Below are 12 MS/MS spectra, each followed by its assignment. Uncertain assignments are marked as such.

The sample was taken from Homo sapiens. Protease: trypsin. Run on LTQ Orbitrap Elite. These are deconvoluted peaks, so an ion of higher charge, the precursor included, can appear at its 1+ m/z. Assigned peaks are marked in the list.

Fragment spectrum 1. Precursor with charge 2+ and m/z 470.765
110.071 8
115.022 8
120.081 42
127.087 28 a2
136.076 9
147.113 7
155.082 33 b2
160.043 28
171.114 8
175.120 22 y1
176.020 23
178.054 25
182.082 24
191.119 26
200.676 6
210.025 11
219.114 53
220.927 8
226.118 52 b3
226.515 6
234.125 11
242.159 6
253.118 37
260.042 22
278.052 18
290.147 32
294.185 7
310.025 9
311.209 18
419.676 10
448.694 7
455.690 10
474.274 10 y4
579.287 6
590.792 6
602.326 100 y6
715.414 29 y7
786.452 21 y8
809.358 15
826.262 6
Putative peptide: GPALGAGIER (0.99)

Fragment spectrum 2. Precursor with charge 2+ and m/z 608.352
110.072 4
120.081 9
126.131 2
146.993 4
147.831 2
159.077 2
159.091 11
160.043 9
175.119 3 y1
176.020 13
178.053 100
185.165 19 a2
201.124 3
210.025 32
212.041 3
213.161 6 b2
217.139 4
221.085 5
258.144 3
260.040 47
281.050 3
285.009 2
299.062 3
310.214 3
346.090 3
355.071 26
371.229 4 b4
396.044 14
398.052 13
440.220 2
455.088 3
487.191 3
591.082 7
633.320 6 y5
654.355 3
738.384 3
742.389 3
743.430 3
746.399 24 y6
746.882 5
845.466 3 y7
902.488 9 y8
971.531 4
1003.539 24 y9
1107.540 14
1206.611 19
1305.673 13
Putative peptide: VITGVLESIER (0.99)

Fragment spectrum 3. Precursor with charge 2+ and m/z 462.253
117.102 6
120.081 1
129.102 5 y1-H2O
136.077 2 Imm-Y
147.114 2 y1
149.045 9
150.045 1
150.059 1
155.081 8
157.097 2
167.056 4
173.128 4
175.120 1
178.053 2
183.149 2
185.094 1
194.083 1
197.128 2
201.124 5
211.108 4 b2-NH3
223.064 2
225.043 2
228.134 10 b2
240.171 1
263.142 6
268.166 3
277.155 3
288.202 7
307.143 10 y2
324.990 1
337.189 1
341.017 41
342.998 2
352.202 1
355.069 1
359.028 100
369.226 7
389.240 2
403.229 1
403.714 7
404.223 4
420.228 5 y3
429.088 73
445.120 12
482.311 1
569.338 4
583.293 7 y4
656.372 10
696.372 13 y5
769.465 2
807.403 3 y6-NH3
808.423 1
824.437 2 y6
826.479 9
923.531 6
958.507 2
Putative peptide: VQIYIC(cam)K (0.90)

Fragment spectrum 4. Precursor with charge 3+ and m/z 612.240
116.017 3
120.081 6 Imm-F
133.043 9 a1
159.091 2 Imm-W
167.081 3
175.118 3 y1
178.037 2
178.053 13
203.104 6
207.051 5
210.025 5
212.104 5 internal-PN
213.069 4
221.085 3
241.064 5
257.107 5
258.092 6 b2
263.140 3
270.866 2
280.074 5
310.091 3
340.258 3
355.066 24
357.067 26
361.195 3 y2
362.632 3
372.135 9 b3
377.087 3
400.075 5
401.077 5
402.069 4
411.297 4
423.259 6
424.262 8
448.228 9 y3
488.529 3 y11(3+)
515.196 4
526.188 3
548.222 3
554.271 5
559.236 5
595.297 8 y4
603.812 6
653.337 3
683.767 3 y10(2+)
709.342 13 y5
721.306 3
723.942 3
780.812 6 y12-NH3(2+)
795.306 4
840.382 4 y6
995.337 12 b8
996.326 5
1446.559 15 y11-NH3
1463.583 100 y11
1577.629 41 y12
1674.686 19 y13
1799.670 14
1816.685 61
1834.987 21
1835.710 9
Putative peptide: C(cam)PNPTC(cam)ENMNFSWR with a sodium ion in place of a proton (+21.982 Da) (unlocalised) (0.90)

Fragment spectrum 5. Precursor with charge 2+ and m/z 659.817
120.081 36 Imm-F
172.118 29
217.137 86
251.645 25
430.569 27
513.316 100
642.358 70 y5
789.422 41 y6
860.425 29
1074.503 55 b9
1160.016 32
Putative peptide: SPTEDFRQLPE (0.60)

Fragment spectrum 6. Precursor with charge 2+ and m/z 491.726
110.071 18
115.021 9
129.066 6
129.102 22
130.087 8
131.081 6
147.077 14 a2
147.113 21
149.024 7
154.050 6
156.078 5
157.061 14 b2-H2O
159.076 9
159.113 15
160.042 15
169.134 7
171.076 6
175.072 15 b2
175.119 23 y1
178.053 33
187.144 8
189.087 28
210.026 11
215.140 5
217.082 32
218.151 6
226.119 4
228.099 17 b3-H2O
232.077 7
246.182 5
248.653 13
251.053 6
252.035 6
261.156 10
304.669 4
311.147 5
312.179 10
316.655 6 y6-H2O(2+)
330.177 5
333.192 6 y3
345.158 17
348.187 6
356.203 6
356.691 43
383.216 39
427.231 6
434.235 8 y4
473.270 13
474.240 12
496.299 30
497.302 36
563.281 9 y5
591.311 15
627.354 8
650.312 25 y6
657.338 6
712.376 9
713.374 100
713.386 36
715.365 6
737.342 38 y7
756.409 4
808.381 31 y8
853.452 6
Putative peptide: SSASSETGTR (0.99)

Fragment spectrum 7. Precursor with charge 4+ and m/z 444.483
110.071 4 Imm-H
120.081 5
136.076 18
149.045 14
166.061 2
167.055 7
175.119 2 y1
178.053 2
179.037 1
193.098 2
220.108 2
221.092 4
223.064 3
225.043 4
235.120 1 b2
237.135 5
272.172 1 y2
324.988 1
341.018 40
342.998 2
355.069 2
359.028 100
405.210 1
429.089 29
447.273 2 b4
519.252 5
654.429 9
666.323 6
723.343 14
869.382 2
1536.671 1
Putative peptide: HPLVPNQGDHSAHLPR (0.70)

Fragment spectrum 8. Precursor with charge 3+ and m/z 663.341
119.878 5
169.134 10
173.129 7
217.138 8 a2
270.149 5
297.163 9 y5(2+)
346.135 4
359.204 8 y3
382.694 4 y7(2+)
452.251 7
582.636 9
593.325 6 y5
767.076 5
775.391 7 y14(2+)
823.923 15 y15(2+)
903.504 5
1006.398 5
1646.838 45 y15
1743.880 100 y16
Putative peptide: LMPPPFLVDVDGNPHPSR (0.90)

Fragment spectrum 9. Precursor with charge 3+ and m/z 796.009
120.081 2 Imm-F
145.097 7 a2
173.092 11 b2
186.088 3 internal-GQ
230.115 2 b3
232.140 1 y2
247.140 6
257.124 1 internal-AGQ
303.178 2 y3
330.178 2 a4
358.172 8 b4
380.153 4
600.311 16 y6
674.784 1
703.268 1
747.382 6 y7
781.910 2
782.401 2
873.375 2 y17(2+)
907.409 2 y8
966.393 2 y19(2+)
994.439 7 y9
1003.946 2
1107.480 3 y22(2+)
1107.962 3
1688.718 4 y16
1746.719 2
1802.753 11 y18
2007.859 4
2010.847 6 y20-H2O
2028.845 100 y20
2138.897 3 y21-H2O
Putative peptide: TAGQPEGGPGADFGQSC(cam)FPAEAGR, carrying a sodium ion in place of a proton (+21.982 Da) at an undetermined site (0.90)

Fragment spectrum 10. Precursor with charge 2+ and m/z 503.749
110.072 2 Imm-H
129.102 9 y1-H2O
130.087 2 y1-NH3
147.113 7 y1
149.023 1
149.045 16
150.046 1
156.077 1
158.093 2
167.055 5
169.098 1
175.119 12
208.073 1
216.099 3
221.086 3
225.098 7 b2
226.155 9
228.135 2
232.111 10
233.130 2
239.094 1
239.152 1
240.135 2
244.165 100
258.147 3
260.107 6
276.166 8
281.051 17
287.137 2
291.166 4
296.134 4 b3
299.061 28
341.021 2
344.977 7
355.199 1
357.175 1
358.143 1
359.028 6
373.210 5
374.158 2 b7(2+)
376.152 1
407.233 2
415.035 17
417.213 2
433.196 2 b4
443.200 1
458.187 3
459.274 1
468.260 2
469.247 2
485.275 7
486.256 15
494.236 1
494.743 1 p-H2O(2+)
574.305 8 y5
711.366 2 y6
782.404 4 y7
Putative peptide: SHAHPGC(cam)LK (0.75)

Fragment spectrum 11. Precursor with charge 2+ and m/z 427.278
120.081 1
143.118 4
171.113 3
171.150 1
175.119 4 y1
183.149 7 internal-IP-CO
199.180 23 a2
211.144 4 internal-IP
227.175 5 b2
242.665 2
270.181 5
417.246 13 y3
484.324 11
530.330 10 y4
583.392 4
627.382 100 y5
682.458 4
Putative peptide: LIPLLER (0.98)

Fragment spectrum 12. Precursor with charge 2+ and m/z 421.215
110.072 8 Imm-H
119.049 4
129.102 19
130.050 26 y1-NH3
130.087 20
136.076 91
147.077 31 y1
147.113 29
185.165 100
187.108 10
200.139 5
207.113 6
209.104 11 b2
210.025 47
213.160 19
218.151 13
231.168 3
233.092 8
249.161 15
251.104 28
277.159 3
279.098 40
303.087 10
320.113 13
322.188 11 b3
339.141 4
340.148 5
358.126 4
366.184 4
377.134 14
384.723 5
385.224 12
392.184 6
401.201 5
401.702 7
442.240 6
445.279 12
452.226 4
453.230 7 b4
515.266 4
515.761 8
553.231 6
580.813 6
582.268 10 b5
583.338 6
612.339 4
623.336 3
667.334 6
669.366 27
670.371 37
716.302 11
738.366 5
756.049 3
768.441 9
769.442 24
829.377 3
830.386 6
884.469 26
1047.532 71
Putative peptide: AHLMEIQ (0.45)